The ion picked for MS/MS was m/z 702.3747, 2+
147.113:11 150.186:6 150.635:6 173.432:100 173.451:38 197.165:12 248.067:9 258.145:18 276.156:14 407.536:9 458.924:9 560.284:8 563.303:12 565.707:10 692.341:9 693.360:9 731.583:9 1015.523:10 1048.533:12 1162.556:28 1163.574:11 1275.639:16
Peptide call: KINNELESSLEK
Confidence: near certain, 99%
Chemical formula: C59H102N16O23; Mass error: +3.2 ppm; From protein: Stage 0 sporulation protein A homolog (CD630_05370, Q188Y2); Residues the ladder does not order: N4-L6
Peak assignments:
- y_1, 147.113
- y_2, 276.156
- y_5, 563.303
- y_6, 692.341
- y_9, 1048.533
- y_10, 1162.556
- y_11, 1275.639
- b_9, 1015.523
- y_2-H2O, 258.145
- p-H2O++, 693.360

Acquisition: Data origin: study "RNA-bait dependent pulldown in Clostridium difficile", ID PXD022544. Organism: Clostridioides difficile 630. Bait RNAs coupled to adaptor-biotin streptavidin Dynabeads M-270; lysate applied, washed, eluted with LDS sample buffer; LC-MS/MS on Orbitrap Fusion. The sample: strain: 630; material: cell lysate; extract: RNA-bait pull-down eluate (streptavidin beads). Peptides were generated by digestion with trypsin. Fragmentation was carried out by HCD, with Orbitrap Fusion as the instrument.